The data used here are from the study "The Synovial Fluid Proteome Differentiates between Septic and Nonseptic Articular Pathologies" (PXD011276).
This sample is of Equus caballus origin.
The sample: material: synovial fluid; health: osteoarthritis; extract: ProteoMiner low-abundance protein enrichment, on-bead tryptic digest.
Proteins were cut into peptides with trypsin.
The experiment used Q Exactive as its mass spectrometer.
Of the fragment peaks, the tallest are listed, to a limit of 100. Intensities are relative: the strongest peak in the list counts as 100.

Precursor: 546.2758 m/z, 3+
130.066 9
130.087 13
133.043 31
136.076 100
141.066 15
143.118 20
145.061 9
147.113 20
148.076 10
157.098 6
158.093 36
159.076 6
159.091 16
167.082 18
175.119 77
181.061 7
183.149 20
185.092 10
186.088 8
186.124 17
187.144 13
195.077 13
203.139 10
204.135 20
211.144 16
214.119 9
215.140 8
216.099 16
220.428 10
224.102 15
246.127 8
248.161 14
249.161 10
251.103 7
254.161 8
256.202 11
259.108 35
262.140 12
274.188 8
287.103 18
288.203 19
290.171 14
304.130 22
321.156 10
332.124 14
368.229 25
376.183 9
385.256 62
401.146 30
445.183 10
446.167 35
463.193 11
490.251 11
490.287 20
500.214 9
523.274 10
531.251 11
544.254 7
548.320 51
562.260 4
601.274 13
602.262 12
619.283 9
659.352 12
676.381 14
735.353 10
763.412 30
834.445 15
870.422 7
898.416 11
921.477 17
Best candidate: (cam)-QYNVGPSASQYPLR
Reliability: more likely than not
Precursor neutral mass: 1635.806 Da
Ion assignments:
136.076 → Imm-Y
141.066 → internal-SA-H2O
157.098 → internal-VG
158.093 → a1
159.076 → internal-SA
167.082 → internal-PS-H2O
175.119 → y1
183.149 → internal-PL-CO
185.092 → internal-PS
186.088 → b1
186.124 → internal-NV-CO
211.144 → internal-PL
214.119 → internal-NV
216.099 → internal-SQ
288.203 → y2
321.156 → a2
332.124 → b2-NH3
368.229 → y3-NH3
385.256 → y3
445.183 → b3-H2O
446.167 → b3-NH3
463.193 → b3
544.254 → b4-H2O
548.320 → y4
562.260 → b4
601.274 → b5-H2O
602.262 → b5-NH3
619.283 → b5
659.352 → y5-NH3
676.381 → y5
763.412 → y6
834.445 → y7
921.477 → y8